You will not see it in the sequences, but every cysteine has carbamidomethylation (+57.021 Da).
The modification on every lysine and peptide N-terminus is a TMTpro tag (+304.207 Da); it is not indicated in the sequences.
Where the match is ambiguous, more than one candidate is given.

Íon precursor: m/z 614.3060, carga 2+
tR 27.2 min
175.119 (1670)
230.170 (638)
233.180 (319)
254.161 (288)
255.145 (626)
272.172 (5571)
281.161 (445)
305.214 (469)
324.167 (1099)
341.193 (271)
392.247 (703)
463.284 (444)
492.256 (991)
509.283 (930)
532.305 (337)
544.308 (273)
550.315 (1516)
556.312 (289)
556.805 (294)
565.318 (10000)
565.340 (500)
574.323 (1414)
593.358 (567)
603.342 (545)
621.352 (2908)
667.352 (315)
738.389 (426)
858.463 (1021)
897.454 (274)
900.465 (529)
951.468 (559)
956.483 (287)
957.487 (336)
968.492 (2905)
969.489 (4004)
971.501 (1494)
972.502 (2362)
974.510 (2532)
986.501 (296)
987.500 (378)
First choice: SASAPAS[Phospho]PR, high
PTMs: phosphorylation on S7
Mass error: -0.5 ppm
Cleavages seen: 6 of 8
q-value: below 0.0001
Observed mass: 1226.597 Da
Peak identities:
175.119	y1
272.172	y2
392.247	b1
463.284	b2
550.315	b3
621.352	b4
254.161	y2-H2O
255.145	y2-NH3
341.193	y3-H3PO4
509.283	y5-H3PO4
667.352	y7-H3PO4
738.389	y8-H3PO4
532.305	b3-H2O
603.342	b4-H2O
858.463	b7-H3PO4
593.358	a4
565.318	precursor-H3PO4++
305.214	intact tag

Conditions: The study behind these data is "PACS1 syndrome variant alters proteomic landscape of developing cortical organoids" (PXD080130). The sample originates from Homo sapiens. Proteolysis: trypsin. Setup: Orbitrap Fusion Lumos, HCD.